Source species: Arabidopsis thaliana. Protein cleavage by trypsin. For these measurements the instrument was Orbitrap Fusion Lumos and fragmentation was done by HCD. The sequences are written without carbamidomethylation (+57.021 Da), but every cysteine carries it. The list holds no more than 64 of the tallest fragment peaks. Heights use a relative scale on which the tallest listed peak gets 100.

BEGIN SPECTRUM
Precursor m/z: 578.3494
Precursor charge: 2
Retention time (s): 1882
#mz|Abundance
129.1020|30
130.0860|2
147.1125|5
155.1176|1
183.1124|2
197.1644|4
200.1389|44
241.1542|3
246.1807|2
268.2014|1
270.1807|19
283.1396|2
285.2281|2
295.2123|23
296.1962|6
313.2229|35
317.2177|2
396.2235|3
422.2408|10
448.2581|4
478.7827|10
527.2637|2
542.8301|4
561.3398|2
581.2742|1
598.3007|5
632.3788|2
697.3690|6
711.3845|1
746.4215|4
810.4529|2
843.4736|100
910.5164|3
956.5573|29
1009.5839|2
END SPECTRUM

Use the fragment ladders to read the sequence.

The neutral mass calculated from the precursor m/z 578.3494 and charge 2+ is 1154.684 Da.

y ions read from the C-terminal end; the starting point is water plus a proton (19.018):
y1 147.1125: +128.0947 = K
y2 246.1807: +99.0682 = V
y3 317.2177: +71.0370 = A
y4 448.2581: +131.0404 = M
y5 561.3398: +113.0817 = L/I
y6 632.3788: +71.0390 = A
y7 746.4215: +114.0427 = N
y8 843.4736: +97.0521 = P
y9 956.5573: +113.0837 = L/I
Last y -> MH+ (whole peptide): 199.13 = a gap, perhaps A + K

Stepping through the b ions from the N-terminus, beginning from a proton (1.007):
b2 200.1389: +199.1316 = a gap, perhaps A + K
b3 313.2229: +113.0840 = L/I
b ion 910.5164: +597.2935 = residues not identified by this step
b ion 1009.5839: +99.0675 = V
Remaining mass between the last b ion and MH+ - H2O: 128.10 = K

Partial sequence: [199.1316]LPNALMAVK. Any L could be I.

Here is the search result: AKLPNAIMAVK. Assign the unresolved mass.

- AK: calculated 199.132, observed 199.1316
Whole peptide: calculated 1154.685 Da, measured 1154.684.

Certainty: 0.99
Ion assignments: 147.1125 y1 | 246.1807 y2 | 317.2177 y3 | 448.2581 y4 | 561.3398 y5 | 632.3788 y6 | 746.4215 y7 | 843.4736 y8 | 422.2408 y8++ | 956.5573 y9 | 478.7827 y9++ | 542.8301 y10++ | 200.1389 b2 | 313.2229 b3 | 910.5164 b9 | 1009.5839 b10 | 129.1020 y1-H2O | 130.0860 y1-NH3 | 183.1124 b2-NH3 | 295.2123 b3-H2O | 296.1962 b3-NH3 | 285.2281 a3 | 283.1396 internal PNA | 396.2235 internal LPNA | 527.2637 internal PNAIM | 598.3007 internal PNAIMA